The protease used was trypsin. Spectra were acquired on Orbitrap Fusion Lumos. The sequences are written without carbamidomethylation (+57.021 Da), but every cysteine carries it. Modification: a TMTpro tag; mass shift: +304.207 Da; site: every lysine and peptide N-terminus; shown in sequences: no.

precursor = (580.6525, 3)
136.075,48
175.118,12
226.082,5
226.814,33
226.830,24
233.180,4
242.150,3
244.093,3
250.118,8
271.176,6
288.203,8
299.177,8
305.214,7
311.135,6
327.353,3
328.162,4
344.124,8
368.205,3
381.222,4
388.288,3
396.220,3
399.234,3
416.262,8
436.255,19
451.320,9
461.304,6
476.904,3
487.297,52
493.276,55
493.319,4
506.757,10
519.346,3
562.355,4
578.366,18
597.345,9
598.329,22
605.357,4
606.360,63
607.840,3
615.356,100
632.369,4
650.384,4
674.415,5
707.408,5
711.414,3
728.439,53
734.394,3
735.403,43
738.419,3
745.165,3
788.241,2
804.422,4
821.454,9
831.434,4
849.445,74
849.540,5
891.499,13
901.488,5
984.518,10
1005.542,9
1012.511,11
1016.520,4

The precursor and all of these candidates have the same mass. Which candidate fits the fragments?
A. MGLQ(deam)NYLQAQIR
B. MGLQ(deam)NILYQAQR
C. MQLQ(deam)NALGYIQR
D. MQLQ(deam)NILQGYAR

Answer: A (MGLQ(deam)NYLQAQIR). The number of matched b and y ions is 14 for A, 8 for B, 3 for C and 2 for D.

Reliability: 0.99
What each peak is:
mz,ion
136.08,imm. Y
175.12,y(1)
242.15,internal LQ
244.09,internal Q(deam)N
271.18,y(2)-NH3
288.20,y(2)
305.21,tag ion
328.16,internal QAQ
399.23,y(3)-NH3
416.26,y(3)
436.26,b(1)
487.30,y(4)
493.28,b(2)
578.37,a(3)
598.33,y(5)-NH3
606.36,b(3)
615.36,y(5)
707.41,a(4)
711.41,y(6)-NH3
728.44,y(6)
735.40,b(4)
821.45,a(5)
831.43,b(5)-H2O
849.45,b(5)
891.50,y(7)
984.52,a(6)
1005.54,y(8)
1012.51,b(6)